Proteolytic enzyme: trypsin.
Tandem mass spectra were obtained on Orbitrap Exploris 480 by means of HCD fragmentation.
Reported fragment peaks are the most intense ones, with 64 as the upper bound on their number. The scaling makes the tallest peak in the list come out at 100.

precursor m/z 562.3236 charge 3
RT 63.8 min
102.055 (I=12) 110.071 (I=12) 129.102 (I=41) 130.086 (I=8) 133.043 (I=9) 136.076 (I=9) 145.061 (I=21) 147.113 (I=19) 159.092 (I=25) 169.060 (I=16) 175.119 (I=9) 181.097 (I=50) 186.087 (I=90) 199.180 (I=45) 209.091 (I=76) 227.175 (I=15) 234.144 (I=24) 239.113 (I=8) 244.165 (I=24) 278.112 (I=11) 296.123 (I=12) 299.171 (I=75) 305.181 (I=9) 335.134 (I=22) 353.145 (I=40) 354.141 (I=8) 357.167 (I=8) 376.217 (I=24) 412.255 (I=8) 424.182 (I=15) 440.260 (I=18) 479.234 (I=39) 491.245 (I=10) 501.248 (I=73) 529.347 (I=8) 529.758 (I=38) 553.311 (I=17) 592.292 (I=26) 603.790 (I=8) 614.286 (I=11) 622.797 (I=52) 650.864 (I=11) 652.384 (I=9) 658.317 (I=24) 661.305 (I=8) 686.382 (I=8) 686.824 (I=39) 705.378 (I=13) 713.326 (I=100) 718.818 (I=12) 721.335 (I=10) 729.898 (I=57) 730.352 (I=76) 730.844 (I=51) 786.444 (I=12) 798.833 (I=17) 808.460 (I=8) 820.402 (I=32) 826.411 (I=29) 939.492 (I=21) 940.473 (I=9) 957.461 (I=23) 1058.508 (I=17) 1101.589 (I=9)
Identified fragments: {"y1 +R": 175.119, "y4 +LQL": 529.347, "y9": 1101.589, "y11^2+ +AK": 650.864, "y12^2+ +A": 686.382, "y13^2+ +S": 729.898, "y14^2+ +L": 786.444, "b2 +LL": 227.175, "a2": 199.180, "imm. E": 102.055}
Best candidate: LLSAAKDEAEKLQLR - high
Molecular formula: C73H129N21O24; Monoisotopic mass: 1683.9519 Da; Mass error: -1.8 ppm; Explained intensity: 11%; Bond coverage: 7 of 14; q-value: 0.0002; Precursor neutral mass: 1683.949 Da
Likely co-fragmented peptide: EPSGAWTHDITDAASK (3+, m/z 562.60): y1 147.113, y2 234.144, y3 305.181, y4 376.217, y5 491.245, y6 592.292, y7 705.378, y8 820.402, y9 957.461, y10 1058.508